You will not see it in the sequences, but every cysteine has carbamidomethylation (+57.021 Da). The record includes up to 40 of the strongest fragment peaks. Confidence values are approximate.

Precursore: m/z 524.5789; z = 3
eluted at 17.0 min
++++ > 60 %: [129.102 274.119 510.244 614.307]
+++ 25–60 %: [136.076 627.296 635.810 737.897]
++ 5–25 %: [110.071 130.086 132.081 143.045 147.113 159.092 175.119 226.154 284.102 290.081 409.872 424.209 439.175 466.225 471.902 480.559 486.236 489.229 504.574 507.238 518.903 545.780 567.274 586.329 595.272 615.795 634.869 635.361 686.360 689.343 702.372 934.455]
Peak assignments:
  110.071 Imm-H
  129.102 y1-H2O
  130.086 y1-NH3
  147.113 y1
  159.092 Imm-W
  274.119 a2
  284.102 b2-H2O
  424.209 y9^3
  439.175 b3
  486.236 y10^3
  489.229 y7^2
  518.903 prec-NH3^3
  567.274 a4
  595.272 b4
  627.296 y9-NH3^2
  635.810 y9^2
Sequence: DWHRPCLK[Carbamyl]CEK (very weak, 35%)
Observed mass: 1570.715 Da

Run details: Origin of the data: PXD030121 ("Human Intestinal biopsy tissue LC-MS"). Sample source (organism): Homo sapiens. Recorded for this sample: material: colon biopsy tissue; clinical group: severe ulcerative colitis; treatment: none (no infliximab history). Digested with trypsin. Fragmentation was carried out by HCD, with Orbitrap Exploris 480 as the instrument.